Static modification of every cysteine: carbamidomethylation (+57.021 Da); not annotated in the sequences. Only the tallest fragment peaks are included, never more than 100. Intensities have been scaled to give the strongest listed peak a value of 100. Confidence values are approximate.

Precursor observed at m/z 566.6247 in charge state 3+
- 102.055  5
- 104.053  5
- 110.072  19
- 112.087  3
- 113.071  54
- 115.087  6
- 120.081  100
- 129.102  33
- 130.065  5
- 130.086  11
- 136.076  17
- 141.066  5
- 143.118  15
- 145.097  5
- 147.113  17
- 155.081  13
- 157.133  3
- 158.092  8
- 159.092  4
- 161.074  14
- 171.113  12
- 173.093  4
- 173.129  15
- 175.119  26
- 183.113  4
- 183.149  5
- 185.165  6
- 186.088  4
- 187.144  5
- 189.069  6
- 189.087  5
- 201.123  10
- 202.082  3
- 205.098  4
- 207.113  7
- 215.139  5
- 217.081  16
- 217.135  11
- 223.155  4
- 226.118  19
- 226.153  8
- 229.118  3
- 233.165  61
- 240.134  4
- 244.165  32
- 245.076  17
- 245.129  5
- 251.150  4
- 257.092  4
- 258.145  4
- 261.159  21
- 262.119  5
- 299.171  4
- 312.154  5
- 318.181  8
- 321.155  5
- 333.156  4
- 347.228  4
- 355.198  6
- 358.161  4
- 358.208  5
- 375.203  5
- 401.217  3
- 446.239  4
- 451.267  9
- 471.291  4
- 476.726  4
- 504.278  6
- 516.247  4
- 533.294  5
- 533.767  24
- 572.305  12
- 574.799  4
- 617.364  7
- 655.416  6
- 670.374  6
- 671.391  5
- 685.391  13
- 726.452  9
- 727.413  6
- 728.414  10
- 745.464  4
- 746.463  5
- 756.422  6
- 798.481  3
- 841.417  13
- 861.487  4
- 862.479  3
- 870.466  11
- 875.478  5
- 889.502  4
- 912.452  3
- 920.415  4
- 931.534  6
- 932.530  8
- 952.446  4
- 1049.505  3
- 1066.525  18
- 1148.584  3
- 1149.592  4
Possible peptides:
1) LFGLSNPQGNHGESIK (0.90)
Chemical formula: C74H116N22O24
Calculated monoisotopic mass: 1696.8533 Da
Matched intensity: 36%
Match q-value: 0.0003
Protein's organism: Neurospora crassa
Stretches of unproven order: L1-F2, L4-N6, P7-Q8, G9-H11, G12-E13, S14-I15
Peak identities:
| m/z | ion |
|---|---|
| 102.06 | E immonium |
| 110.07 | H immonium |
| 120.08 | F immonium |
| 129.10 | y1-18 |
| 130.09 | y1-17 |
| 147.11 | y1 |
| 233.17 | a2 |
| 258.15 | y5-18^2 |
| 261.16 | b2 |
| 318.18 | b3 |
| 347.23 | y3 |
| 476.73 | y9-17^2 |
| 533.29 | y5 |
| 533.77 | y10^2 |
| 841.42 | y8 |
| 952.45 | y9-17 |
| 1049.51 | y10-17 |
| 1066.53 | y10 |

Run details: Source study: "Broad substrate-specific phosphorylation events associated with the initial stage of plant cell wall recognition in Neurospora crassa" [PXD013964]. organism=Neurospora crassa. Recorded for this sample: strain: FGSC 2489; genotype: wild type; medium: Vogel's salts, pre-grown on 2% sucrose; treatment: glucomannodextrins; dose: 2 mM; time: 2 minute. Digestion protease: trypsin. Which instrument? Q Exactive.